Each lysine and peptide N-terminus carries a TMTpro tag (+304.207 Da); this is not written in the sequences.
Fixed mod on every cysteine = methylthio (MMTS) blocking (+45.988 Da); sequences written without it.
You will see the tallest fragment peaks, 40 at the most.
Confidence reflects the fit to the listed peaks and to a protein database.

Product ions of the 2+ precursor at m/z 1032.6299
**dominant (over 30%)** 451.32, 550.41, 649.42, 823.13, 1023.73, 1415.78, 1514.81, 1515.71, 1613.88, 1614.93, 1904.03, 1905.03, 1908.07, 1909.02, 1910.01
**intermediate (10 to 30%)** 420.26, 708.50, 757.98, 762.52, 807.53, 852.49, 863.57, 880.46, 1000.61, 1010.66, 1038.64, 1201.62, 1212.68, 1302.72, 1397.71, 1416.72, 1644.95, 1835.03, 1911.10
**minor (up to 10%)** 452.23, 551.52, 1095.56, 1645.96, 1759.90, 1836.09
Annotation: 420.26: b1 | 451.32: y1 | 452.23: y1 iso1 | 550.41: y2 | 551.52: y2 iso1 | 649.42: y3 | 708.50: b7²⁺ | 757.98: b8²⁺ | 762.52: y4 | 807.53: b9²⁺ | 823.13: y9²⁺ | 852.49: b2 | 863.57: y5 | 1010.66: a4 | 1023.73: precursor-H2O²⁺ | 1038.64: b4 | 1201.62: b5 | 1212.68: y8 | 1302.72: b6 | 1397.71: b7-H2O | 1415.78: b7 | 1416.72: b7 iso1 | 1514.81: b8 | 1515.71: b8 iso1 | 1613.88: b9 | 1614.93: b9 iso1 | 1644.95: y9 | 1645.96: y9 iso1
Likeliest peptide: DKGEYTLVVK
Reliability: 99%
Alternatives: none
PTMs: only the fixed ones
Chemical formula: C76[13C]21H161N15[15N]6O26
Intensity explained: 73%
Cleavages seen: 8 of 9
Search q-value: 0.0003
Source protein: Filamin-A (FLNA, P21333)
Location: 2622-2631
Protein's organism: Homo sapiens
Observed mass: 2063.245 Da

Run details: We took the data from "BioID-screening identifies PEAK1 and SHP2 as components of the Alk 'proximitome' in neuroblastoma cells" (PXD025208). Source organism: Homo sapiens. The sample: strain: neuroblastoma cell line expressing inducible ALK-BirA*; material: cells; extract: streptavidin pull-down of biotinylated proteins. Protein digestion was performed with trypsin. Recorded with CID fragmentation (instrument: Orbitrap Fusion Lumos). MS2 resolution: low (0.5 m/z tolerance).